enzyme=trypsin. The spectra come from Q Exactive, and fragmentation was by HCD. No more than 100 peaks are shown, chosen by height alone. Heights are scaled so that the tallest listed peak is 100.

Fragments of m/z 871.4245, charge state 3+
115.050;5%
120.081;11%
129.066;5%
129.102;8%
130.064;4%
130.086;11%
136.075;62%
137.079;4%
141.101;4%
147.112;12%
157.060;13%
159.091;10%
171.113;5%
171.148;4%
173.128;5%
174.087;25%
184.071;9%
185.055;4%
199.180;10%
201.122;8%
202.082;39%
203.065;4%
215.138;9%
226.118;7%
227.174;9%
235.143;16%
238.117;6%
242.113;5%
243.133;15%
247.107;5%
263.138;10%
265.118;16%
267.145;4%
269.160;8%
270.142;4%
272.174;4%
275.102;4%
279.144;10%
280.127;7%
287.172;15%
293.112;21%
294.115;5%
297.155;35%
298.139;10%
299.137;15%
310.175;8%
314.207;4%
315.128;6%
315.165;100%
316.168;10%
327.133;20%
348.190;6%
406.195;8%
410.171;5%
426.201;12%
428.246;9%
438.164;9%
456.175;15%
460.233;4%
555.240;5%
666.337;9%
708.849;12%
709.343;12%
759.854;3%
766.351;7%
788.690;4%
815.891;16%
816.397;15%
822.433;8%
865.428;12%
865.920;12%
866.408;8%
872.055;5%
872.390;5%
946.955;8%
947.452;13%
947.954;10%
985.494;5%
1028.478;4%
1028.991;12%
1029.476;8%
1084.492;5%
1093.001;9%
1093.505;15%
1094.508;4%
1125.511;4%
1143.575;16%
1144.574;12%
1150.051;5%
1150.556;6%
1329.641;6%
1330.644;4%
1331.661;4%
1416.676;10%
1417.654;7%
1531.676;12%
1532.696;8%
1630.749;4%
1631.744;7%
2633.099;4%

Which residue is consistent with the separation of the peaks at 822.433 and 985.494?
For a gap of 163.061, the match is tyrosine (Y), with residue mass 163.063.

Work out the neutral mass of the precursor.
Subtract 1.00728 from the m/z and multiply the result by 3: 2611.252 Da.

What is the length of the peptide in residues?
The peptide has 22 residues.

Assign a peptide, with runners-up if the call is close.
NSLIEYYVVDSWGTYRPTGTYK
Conf.: confident, 99%

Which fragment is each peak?
  147.112 y1
  310.175 y2
  666.337 y6
  822.433 y7
  985.494 y8
  1143.575 y10
  1329.641 y11
  1416.676 y12
  708.849 y12(2+)
  766.351 y13(2+)
  1630.749 y14
  815.891 y14(2+)
  865.428 y15(2+)
  946.955 y16(2+)
  1028.478 y17(2+)
  1093.001 y18(2+)
  202.082 b2
  315.165 b3
  428.246 b4
  129.102 y1-18
  130.086 y1-17
  1084.492 y18-17(2+)
  184.071 b2-18
  185.055 b2-17
  297.155 b3-18
  298.139 b3-17
  866.408 b7-17
  174.087 a2
  287.172 a3
  173.128 int. SL-28
  199.180 int. LI-28
  201.122 int. SL
  203.065 int. DS
  215.138 int. IE-28
  227.174 int. LI
  235.143 int. YV-28
  243.133 int. IE
  247.107 int. TY-18
  263.138 int. YV
  265.118 int. TY
  275.102 int. EY-18
  293.112 int. EY
  299.137 int. YY-28
  314.207 int. SLI
  327.133 int. YY
  406.195 int. IEY
  426.201 int. YYV
  438.164 int. EYY-18
  456.175 int. EYY
  555.240 int. EYYV
  136.075 imm. Y
  159.091 imm. W
  137.079 imm. Y M+1
  294.115 int. EY M+1
  316.168 b3 M+1
  816.397 y14(2+) M+1
  947.452 y16(2+) M+1
  947.954 y16(2+) M+2
  1093.505 y18(2+) M+1
  1144.574 y10 M+1
  1330.644 y11 M+1
  1631.744 y14 M+1

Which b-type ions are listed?
b2, b3 and b4.

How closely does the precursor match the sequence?
m/z calculated: 871.4271. Resulting error: -3.0 ppm.

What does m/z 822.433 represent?
The ion observed at m/z 822.433 is y7. It represents the last 7 residues (RPTGTYK), charge 1+.